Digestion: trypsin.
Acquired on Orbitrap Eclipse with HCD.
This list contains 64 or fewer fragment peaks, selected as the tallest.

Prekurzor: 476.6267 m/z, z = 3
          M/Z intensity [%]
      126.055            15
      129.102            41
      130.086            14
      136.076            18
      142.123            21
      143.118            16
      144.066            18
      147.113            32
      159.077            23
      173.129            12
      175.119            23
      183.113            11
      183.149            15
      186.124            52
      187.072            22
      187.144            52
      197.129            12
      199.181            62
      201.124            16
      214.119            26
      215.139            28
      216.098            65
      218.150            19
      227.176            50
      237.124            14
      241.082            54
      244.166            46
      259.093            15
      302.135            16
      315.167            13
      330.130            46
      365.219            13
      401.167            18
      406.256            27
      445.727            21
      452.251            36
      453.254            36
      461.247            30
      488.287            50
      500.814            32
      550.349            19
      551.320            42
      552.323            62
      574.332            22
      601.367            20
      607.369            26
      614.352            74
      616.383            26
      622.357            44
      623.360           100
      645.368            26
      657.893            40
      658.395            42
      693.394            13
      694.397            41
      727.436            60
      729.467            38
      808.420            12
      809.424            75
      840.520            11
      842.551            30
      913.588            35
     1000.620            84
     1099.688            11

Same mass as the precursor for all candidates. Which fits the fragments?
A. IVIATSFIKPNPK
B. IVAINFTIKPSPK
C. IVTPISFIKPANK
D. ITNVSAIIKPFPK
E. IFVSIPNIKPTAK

The answer is ITNVSAIIKPFPK, option D.

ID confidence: 99%
Interpreted peaks:
- y9, 1000.620
- a2, 187.144
- y4, 488.287
- y2, 244.166
- y12^2 iso1, 658.395
- y1-H2O, 129.102
- y12^2, 657.893
- y6, 729.467
- y8, 913.588
- y9^2, 500.814
- y1, 147.113
- y7, 842.551
- b2, 215.139
- y11^2, 607.369
- y5, 616.383
- y10^2, 550.349
- y1-NH3, 130.086
- int. TNV, 315.167
- b2-H2O, 197.129
- y10, 1099.688